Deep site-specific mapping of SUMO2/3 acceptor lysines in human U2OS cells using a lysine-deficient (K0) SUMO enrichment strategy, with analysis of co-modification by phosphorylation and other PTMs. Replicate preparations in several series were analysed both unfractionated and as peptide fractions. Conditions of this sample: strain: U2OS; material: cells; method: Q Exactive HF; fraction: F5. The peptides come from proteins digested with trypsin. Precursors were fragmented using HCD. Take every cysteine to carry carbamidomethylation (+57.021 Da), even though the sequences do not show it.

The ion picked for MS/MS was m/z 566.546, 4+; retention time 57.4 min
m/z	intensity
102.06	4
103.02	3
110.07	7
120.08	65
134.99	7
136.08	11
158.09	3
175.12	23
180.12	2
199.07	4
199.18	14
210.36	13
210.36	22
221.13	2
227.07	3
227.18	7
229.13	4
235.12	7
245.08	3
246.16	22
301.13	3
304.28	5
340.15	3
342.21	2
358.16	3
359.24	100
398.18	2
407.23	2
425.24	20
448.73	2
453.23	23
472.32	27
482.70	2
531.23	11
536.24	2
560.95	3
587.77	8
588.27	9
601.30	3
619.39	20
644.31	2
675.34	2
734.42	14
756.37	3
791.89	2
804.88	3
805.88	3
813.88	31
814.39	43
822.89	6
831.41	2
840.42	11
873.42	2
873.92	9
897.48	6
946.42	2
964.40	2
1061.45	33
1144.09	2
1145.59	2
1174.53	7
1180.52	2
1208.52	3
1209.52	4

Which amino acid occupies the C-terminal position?
Arginine, i.e. R.

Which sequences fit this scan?
  EDLILPHYHTFYDFIIAR: confident, 99%

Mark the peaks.
175.12 [y1]; 246.16 [y2]; 359.24 [y3]; 180.12 [y3++]; 472.32 [y4]; 619.39 [y5]; 734.42 [y6]; 897.48 [y7]; 1145.59 [y9]; 791.89 [y12++]; 840.42 [y13++]; 245.08 [b2]; 358.16 [b3]; 822.89 [b13++]; 158.09 [y1-NH3]; 229.13 [y2-NH3]; 342.21 [y3-NH3]; 831.41 [y13-H2O++]; 227.07 [b2-H2O]; 340.15 [b3-H2O]; 453.23 [b4-H2O]; 601.30 [b10-H2O++]; 756.37 [b12-H2O++]; 813.88 [b13-H2O++]; 102.06 [a1]; 199.18 [int. LI-CO]; 227.18 [int. LI]; 235.12 [int. PH]; 301.13 [int. HY]; 398.18 [int. PHY]; 110.07 [H immonium]; 120.08 [F immonium]; 136.08 [Y immonium]; 814.39 [b13-H2O++ M+1]

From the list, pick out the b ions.
b2, b3 and b13.

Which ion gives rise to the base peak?
m/z: 359.24 | Ion: y3 | Description: the last 3 residues (IAR), charge 1+

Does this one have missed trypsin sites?
There are none.